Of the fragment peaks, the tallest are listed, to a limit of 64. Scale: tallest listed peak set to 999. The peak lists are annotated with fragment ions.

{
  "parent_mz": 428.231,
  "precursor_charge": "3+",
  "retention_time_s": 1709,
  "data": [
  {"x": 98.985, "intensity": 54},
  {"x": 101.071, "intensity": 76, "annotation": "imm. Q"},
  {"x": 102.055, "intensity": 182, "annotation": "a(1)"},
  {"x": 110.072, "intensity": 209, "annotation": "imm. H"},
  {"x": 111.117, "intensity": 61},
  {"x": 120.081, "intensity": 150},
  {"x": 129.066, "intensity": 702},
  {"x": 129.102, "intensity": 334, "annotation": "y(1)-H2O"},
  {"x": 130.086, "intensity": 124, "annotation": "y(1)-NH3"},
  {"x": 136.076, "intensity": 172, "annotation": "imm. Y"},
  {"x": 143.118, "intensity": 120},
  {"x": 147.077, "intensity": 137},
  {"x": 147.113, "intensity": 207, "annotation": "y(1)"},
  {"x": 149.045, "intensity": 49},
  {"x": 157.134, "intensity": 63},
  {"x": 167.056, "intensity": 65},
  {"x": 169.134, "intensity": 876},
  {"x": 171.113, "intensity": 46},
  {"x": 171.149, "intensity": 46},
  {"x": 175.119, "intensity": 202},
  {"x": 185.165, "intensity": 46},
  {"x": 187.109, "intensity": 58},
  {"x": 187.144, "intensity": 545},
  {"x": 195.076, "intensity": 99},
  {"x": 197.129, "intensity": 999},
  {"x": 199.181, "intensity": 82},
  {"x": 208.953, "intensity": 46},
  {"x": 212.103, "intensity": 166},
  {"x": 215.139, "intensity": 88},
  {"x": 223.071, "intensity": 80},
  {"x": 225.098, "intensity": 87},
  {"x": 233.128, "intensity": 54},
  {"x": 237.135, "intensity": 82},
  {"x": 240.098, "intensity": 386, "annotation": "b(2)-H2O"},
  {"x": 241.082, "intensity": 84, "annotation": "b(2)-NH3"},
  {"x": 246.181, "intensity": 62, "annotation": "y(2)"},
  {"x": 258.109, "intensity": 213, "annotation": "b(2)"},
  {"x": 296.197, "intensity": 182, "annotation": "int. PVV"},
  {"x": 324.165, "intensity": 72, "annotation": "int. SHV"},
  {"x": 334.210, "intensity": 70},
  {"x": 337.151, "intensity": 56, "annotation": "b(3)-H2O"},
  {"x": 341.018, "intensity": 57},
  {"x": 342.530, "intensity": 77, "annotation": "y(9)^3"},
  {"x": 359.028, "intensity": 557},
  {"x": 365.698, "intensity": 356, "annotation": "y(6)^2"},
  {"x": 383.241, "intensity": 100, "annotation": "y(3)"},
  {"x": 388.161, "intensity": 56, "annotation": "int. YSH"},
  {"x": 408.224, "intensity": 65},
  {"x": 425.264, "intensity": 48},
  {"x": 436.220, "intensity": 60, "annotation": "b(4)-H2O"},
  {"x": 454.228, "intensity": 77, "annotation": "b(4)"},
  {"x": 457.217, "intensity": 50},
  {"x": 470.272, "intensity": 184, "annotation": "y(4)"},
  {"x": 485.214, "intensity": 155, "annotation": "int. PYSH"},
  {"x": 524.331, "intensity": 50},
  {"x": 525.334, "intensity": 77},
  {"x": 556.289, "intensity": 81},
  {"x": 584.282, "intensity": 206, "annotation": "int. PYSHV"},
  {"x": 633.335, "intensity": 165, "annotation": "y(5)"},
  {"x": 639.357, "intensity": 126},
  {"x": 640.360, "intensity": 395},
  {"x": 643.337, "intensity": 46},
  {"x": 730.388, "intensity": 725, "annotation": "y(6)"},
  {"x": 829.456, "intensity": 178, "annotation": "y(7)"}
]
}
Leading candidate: EQPVVPYSHVK, probability 0.99
Modified residues: none; Elemental formula: C59H91N15O17; Backbone bonds with an ion: 8 of 10; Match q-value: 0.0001; Order not shown by the fragments: E1-Q2, P3-V4

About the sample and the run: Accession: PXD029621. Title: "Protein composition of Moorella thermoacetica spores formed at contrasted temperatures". The specimen is from Moorella thermoacetica ATCC 39073. Spores lysed by bead beating, proteins given a short SDS-PAGE migration and in-gel trypsin digestion; nanoLC C18 75-min gradient on a Q Exactive Plus, data-dependent HCD, label-free spectral counting. Conditions of this sample: strain: ATCC 39073; material: spores; treatment: sporulation at 55 °C; medium: meat liver agar; extract: total spore protein extract. Enzyme used for proteolysis: trypsin. Peptides were fragmented with HCD and the spectra were recorded on Exactive Plus.